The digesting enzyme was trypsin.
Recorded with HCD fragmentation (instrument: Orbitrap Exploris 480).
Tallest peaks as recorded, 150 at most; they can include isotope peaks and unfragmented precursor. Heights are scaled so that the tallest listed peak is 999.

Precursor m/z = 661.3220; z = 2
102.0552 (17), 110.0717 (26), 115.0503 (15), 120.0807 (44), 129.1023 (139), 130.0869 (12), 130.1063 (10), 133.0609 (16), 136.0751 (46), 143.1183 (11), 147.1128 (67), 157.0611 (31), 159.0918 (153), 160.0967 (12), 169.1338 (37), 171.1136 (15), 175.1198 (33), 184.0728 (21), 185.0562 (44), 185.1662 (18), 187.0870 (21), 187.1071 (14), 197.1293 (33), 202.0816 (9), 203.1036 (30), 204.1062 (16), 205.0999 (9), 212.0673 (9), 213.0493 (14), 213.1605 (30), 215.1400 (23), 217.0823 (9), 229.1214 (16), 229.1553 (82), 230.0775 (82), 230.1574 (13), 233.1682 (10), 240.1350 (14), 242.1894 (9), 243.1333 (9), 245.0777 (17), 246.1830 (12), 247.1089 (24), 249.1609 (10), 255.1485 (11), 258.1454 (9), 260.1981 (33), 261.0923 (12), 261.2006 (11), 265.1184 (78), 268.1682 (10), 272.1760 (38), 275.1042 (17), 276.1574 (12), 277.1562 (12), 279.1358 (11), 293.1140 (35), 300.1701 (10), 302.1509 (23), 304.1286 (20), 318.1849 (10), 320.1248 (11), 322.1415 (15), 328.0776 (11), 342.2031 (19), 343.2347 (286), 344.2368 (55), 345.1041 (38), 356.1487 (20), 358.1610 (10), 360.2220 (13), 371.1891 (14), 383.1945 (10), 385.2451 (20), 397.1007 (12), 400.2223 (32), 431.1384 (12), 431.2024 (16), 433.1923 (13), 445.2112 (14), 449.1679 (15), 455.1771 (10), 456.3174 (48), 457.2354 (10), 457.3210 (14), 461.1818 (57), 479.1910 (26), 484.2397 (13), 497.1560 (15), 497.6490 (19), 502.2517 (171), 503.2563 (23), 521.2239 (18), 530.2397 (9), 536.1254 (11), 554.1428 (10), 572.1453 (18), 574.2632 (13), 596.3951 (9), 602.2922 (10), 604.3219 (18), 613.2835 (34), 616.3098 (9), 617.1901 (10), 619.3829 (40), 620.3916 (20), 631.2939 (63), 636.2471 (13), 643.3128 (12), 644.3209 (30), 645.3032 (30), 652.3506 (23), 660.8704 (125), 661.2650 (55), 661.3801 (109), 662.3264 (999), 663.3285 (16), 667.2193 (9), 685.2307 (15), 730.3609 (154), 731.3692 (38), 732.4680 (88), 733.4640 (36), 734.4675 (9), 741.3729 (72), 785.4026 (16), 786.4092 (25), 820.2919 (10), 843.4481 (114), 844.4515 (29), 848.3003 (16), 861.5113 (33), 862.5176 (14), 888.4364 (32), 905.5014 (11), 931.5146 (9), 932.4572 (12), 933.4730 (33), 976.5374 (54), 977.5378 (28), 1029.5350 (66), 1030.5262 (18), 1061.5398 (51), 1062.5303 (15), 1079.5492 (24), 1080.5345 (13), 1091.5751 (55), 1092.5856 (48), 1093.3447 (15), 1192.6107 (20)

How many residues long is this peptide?
Peptide length = 10 residues.

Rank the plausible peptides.
EYWIVEPEEK, confident

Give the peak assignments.
102.0552 a1 | 129.1023 y1-H2O | 130.0869 y1-NH3 | 130.1063 y1-H2O M+1 | 136.0751 Imm-Y | 147.1128 y1 | 159.0918 Imm-W | 160.0967 Imm-W M+1 | 258.1454 y2-H2O | 265.1184 a2 | 275.1042 b2-H2O | 276.1574 y2 | 293.1140 b2 | 342.2031 internal IVE | 356.1487 internal EPE | 461.1818 b3-H2O | 479.1910 b3 | 484.2397 y4-H2O | 502.2517 y4 | 503.2563 y4 M+1 | 574.2632 b4-H2O | 613.2835 y5-H2O | 631.2939 y5 | 730.3609 y6 | 731.3692 y6 M+1 | 843.4481 y7 | 844.4515 y7 M+1 | 1029.5350 y8 | 1192.6107 y9